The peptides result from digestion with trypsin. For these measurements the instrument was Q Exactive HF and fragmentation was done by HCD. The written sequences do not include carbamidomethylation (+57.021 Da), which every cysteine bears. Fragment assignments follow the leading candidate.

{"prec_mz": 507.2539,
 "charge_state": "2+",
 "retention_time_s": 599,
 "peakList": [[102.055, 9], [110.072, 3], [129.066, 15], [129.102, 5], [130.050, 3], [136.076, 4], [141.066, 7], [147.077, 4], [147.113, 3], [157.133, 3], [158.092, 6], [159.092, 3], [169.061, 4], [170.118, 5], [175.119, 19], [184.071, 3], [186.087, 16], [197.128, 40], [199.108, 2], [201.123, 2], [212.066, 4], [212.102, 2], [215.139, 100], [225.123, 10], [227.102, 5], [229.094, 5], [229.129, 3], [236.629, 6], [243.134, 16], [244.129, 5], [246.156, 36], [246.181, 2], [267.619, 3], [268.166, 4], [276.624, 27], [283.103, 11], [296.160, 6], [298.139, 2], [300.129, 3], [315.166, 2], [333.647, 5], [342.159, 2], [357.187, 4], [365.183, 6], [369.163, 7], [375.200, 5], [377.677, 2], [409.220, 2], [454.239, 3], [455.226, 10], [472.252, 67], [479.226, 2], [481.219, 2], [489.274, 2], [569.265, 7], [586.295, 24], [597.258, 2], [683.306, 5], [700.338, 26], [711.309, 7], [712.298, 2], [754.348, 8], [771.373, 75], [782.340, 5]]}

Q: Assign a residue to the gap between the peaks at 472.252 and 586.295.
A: That is a gap of 114.043, so it matches asparagine (N) (residue mass 114.043).

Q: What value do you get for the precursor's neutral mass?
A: 1012.493 Da, found by subtracting 1.00728 from the m/z and multiplying the difference by 2.

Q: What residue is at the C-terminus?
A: The residue is arginine (R).

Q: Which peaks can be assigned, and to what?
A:
- y1+, 175.119
- y2+, 246.156
- y3+, 375.200
- y4+, 472.252
- y4++, 236.629
- y5+, 586.295
- y6+, 700.338
- y7+, 771.373
- b2+, 243.134
- y1-NH3+, 158.092
- y2-NH3+, 229.129
- y3-H2O+, 357.187
- y4-H2O+, 454.239
- y4-NH3+, 455.226
- y5-NH3+, 569.265
- y6-NH3+, 683.306
- y6-NH3++, 342.159
- y7-NH3+, 754.348
- y7-NH3++, 377.677
- b2-H2O+, 225.123
- b3-H2O+, 296.160
- a1+, 102.055
- a2+, 215.139
- AN internal, 186.087
- PE-CO internal, 199.108
- NP internal, 212.102
- PE internal, 227.102
- NN internal, 229.094
- PEA internal, 298.139
- ANN internal, 300.129

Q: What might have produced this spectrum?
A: EIANNPEAR, secure